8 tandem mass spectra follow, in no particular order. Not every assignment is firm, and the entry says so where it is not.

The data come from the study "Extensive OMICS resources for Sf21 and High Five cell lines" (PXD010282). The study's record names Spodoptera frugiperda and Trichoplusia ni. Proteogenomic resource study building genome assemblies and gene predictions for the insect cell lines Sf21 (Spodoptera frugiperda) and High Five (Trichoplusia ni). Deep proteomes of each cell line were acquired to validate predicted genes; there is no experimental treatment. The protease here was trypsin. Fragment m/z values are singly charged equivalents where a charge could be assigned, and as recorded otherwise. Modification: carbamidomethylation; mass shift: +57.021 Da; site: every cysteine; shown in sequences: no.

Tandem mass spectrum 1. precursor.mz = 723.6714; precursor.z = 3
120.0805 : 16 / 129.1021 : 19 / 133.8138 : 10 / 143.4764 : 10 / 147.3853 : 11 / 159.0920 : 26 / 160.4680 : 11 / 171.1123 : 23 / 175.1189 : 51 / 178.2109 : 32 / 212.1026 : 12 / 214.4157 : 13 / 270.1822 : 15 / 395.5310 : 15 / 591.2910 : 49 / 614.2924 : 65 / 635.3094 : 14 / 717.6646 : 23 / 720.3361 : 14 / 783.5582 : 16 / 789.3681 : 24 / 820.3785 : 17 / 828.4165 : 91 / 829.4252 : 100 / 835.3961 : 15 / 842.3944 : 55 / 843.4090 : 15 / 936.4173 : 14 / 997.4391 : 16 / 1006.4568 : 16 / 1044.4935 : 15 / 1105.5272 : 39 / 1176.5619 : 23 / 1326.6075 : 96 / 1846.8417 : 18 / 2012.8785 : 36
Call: RNDLDIDSFRSEEPGFDR with an M+1 precursor (90%)
Modified residues: none | Calculated monoisotopic mass: 2166.9930 Da | Species: Trichoplusia ni
Peaks accounted for: 120.08 -> imm. F; 175.12 -> y1; 591.29 -> y5; 614.29 -> b5; 717.66 -> precursor-NH3³⁺; 720.34 -> y6; 789.37 -> b13²⁺; 842.39 -> b7; 936.42 -> y8; 997.44 -> b17²⁺; 1006.46 -> y17²⁺; 1326.61 -> y11

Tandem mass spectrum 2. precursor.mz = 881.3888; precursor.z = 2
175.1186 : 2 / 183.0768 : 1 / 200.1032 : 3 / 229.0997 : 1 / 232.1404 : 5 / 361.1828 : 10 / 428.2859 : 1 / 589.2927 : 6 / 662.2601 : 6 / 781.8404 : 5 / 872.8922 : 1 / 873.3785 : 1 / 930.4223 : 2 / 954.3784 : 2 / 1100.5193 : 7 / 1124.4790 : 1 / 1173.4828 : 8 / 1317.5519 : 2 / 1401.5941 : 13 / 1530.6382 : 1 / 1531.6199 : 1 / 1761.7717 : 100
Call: AQPMPDGLPEDIDEGR plus a sodium ion in place of a proton (+21.982 Da), site not determined (40%)
Peaks accounted for: 175.12 -> y1; 183.08 -> b2-NH3; 200.10 -> b2; 229.10 -> internal PM; 232.14 -> y2; 361.18 -> y3; 589.29 -> y5; 662.26 -> b6; 781.84 -> y14²⁺; 930.42 -> y8; 1100.52 -> y10; 1173.48 -> b11; 1317.55 -> y12-NH3; 1401.59 -> b13; 1530.64 -> b14; 1761.77 -> precursor

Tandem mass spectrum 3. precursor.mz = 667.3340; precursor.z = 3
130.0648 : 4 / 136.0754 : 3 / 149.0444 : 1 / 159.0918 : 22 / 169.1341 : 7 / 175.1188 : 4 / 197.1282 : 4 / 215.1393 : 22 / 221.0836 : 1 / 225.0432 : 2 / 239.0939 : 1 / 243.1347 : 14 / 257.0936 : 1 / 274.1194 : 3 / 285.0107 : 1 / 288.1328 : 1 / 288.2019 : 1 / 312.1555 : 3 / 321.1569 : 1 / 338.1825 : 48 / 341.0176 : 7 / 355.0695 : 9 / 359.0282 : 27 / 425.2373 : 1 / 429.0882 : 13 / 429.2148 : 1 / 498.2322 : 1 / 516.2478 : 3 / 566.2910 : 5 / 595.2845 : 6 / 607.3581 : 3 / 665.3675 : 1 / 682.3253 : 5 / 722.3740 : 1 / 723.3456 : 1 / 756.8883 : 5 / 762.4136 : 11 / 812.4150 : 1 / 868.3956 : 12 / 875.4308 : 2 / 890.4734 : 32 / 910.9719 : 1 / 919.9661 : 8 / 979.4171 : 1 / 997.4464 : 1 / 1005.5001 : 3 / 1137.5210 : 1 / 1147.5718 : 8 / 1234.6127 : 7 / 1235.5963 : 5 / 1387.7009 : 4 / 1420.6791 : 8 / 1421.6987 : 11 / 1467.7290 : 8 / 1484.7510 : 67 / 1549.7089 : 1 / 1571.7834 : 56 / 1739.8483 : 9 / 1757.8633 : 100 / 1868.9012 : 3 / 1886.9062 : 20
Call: LEWSPPREN(+0.98)GAPVLDYR (99%)
Modified residues: deamidation on N9 | Calculated monoisotopic mass: 1998.9799 Da | Species: Trichoplusia ni
Peaks accounted for: 136.08 -> imm. Y; 159.09 -> imm. W; 169.13 -> internal PV-CO; 175.12 -> y1; 197.13 -> internal PV; 215.14 -> a2; 243.13 -> b2; 274.12 -> internal WS; 321.16 -> y2-NH3; 338.18 -> y2; 425.24 -> internal PVLD; 429.21 -> b3; 498.23 -> b4-H2O; 516.25 -> b4; 566.29 -> y4; 595.28 -> b5-H2O; 665.37 -> y5; 762.41 -> y6; 890.47 -> y8; 1005.50 -> y9; 1387.70 -> y12; 1467.73 -> y13-NH3; 1484.75 -> y13; 1571.78 -> y14; 1739.85 -> y15-H2O; 1757.86 -> y15; 1868.90 -> y16-H2O; 1886.91 -> y16

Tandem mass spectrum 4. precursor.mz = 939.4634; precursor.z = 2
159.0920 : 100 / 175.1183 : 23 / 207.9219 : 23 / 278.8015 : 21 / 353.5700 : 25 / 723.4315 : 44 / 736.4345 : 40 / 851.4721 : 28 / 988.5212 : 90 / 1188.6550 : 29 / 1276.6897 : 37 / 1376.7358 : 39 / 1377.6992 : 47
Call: ANWETSSIHDLAYTLR with an M+1 precursor (90%)
Modified residues: none | Calculated monoisotopic mass: 1875.9115 Da
Peaks accounted for: 159.09 -> imm. W; 175.12 -> y1; 736.43 -> y6; 851.47 -> y7; 988.52 -> y8; 1188.66 -> y10; 1376.74 -> y12

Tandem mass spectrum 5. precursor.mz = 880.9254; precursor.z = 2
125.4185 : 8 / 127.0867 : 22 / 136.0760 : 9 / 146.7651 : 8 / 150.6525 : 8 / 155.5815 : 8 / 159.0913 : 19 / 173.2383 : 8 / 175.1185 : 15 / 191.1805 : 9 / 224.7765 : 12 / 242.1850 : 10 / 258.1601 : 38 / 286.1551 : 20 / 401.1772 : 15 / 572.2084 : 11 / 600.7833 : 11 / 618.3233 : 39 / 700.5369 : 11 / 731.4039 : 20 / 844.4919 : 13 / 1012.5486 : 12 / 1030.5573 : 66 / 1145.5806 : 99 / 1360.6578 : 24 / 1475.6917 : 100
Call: VWDSQN(+0.98)GEILTNIDR (50%) / VWDSQN(+0.98)GEIITNIDR (50%)
Peaks accounted for (first sequence): 159.09 -> imm. W; 175.12 -> y1; 258.16 -> a2; 286.16 -> b2; 401.18 -> b3; 618.32 -> y5; 731.40 -> y6; 844.49 -> y7; 1012.55 -> y9-H2O; 1030.56 -> y9; 1145.58 -> y10; 1360.66 -> y12; 1475.69 -> y13

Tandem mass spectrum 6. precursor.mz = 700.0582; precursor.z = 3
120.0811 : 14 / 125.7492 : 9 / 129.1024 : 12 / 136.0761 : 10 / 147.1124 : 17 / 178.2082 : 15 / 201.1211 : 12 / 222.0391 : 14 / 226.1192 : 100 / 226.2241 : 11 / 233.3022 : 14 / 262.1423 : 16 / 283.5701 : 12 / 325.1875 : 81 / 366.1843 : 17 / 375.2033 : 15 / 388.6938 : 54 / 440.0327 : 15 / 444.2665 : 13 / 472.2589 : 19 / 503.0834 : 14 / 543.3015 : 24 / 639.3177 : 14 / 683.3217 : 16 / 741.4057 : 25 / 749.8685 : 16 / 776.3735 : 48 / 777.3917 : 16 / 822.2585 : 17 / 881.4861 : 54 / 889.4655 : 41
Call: QERPQHLLTLHQIQLDK with an M+1 precursor (90%)
Modified residues: none | Calculated monoisotopic mass: 2096.1491 Da | Species: Trichoplusia ni
Peaks accounted for: 129.10 -> y1-H2O; 147.11 -> y1; 262.14 -> y2; 388.69 -> b6²⁺; 543.30 -> b9-H2O²⁺; 639.32 -> b5; 741.41 -> b12²⁺; 776.37 -> b6; 881.49 -> y7; 889.47 -> b7

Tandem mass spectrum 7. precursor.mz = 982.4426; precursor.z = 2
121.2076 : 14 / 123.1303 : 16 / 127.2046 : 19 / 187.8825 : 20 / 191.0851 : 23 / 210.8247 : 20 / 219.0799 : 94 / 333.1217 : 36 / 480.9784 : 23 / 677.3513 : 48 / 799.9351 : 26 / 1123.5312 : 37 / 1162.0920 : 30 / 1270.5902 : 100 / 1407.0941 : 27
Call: M(+15.99)ANFDVFDVTMSDLQSK (90%)
Modified residues: oxidation on M1 | Calculated monoisotopic mass: 1962.8703 Da
Peaks accounted for: 191.09 -> a2; 219.08 -> b2; 333.12 -> b3; 677.35 -> y6; 1123.53 -> y10; 1270.59 -> y11

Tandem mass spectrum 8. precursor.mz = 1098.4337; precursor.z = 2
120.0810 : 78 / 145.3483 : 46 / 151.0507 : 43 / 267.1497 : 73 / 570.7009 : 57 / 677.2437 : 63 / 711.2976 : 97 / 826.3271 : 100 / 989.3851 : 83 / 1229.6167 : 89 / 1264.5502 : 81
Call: FFDSDTAM(+15.99)QFYDSCETSK with an M+1 precursor (60%)
Peaks accounted for: 120.08 -> imm. F; 267.15 -> a2; 711.30 -> y6; 826.33 -> y7; 989.39 -> y8